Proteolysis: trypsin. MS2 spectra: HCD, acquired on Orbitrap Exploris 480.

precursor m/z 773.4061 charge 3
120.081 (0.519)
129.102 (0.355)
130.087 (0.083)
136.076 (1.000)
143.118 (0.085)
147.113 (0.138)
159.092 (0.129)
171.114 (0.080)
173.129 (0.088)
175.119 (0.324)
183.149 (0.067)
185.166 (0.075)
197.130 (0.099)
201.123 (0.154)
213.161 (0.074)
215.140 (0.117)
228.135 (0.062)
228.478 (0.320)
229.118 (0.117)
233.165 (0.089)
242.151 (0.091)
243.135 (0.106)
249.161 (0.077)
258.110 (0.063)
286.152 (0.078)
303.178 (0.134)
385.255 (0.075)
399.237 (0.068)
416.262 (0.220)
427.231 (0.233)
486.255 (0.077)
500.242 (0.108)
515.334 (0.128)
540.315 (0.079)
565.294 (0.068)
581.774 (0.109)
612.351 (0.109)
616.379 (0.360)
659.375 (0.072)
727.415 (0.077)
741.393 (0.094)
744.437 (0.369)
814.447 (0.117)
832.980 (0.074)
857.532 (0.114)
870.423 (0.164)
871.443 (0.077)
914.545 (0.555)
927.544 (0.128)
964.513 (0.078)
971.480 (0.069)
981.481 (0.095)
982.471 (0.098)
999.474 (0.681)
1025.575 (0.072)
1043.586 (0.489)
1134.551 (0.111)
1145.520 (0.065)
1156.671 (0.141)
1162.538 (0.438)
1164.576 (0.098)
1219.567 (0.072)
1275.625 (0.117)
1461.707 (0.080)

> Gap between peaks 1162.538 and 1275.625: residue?
Peak-to-peak difference 113.087; matches leucine or isoleucine (L/I), residue mass 113.084.

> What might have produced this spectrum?
QRVLDEEEYIEGLQTVIQR
Chance of being right: 0.99

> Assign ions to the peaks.
175.119 is y1+, 303.178 is y2+, 416.262 is y3+, 515.334 is y4+, 616.379 is y5+, 744.437 is y6+, 857.532 is y7+, 914.545 is y8+, 1043.586 is y9+, 1156.671 is y10+, 249.161 is b4++, 612.351 is b5+, 741.393 is b6+, 999.474 is b8+, 500.242 is b8++, 1162.538 is b9+, 581.774 is b9++, 1275.625 is b10+, 286.152 is y2-NH3+, 399.237 is y3-NH3+, 727.415 is y6-NH3+, 1025.575 is y9-H2O+, 1145.520 is b9-NH3+, 971.480 is a8+, 1134.551 is a9+, 143.118 is internal-GL-CO, 171.114 is internal-GL, 173.129 is internal-TV-CO, 185.166 is internal-VL-CO, 201.123 is internal-TV, 213.161 is internal-VL, 215.140 is internal-IE-CO, 229.118 is internal-LD, 242.151 is internal-LQ, 243.135 is internal-IE, 136.076 is imm Y

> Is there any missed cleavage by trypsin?
The number of missed sites is 1: after R2.

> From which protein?
Splicing factor ESS-2 homolog (ESS2, Q96DF8), residues 35 to 53.

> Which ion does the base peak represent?
mz=136.076; ion=imm Y; description=the immonium ion of tyrosine

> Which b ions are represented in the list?
b4, b5, b6, b8, b9 and b10.